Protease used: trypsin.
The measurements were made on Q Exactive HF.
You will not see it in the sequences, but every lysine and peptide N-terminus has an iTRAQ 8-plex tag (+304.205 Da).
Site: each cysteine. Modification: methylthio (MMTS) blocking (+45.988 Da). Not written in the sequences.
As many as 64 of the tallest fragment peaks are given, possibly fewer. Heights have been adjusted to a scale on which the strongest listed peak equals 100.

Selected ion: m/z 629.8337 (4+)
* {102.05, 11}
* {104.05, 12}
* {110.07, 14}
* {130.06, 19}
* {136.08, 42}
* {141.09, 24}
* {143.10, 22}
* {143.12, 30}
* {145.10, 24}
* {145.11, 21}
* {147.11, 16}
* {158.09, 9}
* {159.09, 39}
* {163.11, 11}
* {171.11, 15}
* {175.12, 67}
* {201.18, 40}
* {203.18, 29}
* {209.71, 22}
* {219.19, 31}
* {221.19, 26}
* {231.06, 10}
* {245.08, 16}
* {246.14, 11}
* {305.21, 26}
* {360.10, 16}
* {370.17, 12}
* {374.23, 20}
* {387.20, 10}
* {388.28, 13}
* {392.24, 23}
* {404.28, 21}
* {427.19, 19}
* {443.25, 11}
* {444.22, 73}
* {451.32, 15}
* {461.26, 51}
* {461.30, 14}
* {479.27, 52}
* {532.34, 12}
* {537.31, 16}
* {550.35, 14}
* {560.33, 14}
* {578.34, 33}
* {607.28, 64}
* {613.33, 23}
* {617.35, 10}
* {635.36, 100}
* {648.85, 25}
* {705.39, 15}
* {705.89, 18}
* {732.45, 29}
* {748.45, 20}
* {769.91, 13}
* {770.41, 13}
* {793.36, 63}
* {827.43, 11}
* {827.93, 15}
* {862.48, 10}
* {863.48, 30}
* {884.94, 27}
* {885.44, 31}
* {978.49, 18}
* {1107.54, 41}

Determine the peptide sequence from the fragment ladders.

Given a precursor m/z of 629.8337 and a charge of 4+, the neutral mass equals 2515.306 Da.

From a start of water plus a proton (19.018), the y ions read from the C-terminal end:
y1 175.12: +156.10 = R
y3 387.20: +212.08 = a gap (could be D + P, in either order)
y4 444.22: +57.02 = G
y5 607.28: +163.06 = Y
y6 793.36: +186.08 = W
What is left from the last y ion to MH+: 1722.95 = residues not identified by this step

b ions in order from the N-terminus, measured from a proton (1.007):
b1 392.24: +391.23 = S with the terminal +304.21
b2 479.27: +87.03 = S
b3 578.34: +99.07 = V
b4 635.36: +57.02 = G
b5 748.45: +113.09 = L/I
b6 863.48: +115.03 = D
b7 978.49: +115.01 = D
b8 1107.54: +129.05 = E

Across the two ladders, b 1107.54 to the complement of y 793.36: 616.42 = residues not identified by this step

Reading, N- to C-terminus: SSVGLDDE[gap 616.42]WYG[gap 212.08]R (unresolved stretches are given as masses). Each L may be isoleucine.

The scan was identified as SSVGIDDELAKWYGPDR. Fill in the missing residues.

The gap of 616.42 is LAK[iTRAQ8plex], calculated 616.422.
The gap of 212.08 is PD, calculated 212.080.
The peptide's calculated mass is 2515.317 Da.

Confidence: almost certain, 99%
Fragment annotation: 102.05 [Imm-E], 136.08 [Imm-Y], 143.12 [internal GI-CO], 158.09 [y1-NH3+], 159.09 [Imm-W], 171.11 [internal GI], 175.12 [y1+], 231.06 [internal DD], 245.08 [internal DE], 360.10 [internal DDE], 370.17 [y3-NH3+], 387.20 [y3+], 392.24 [b1+], 427.19 [y4-NH3+], 444.22 [y4+], 461.26 [b2-H2O+], 479.27 [b2+], 550.35 [a3+], 560.33 [b3-H2O+], 578.34 [b3+], 607.28 [y5+], 613.33 [y7++], 617.35 [b4-H2O+], 635.36 [b4+], 648.85 [y8++], 705.39 [y9++], 705.89 [y9++ isotope], 748.45 [b5+], 769.91 [y10++], 770.41 [y10++ isotope], 793.36 [y6+], 827.43 [y11++], 827.93 [y11++ isotope], 862.48 [b11++], 863.48 [b6+], 884.94 [y12++], 885.44 [y12++ isotope], 978.49 [b7+], 1107.54 [b8+]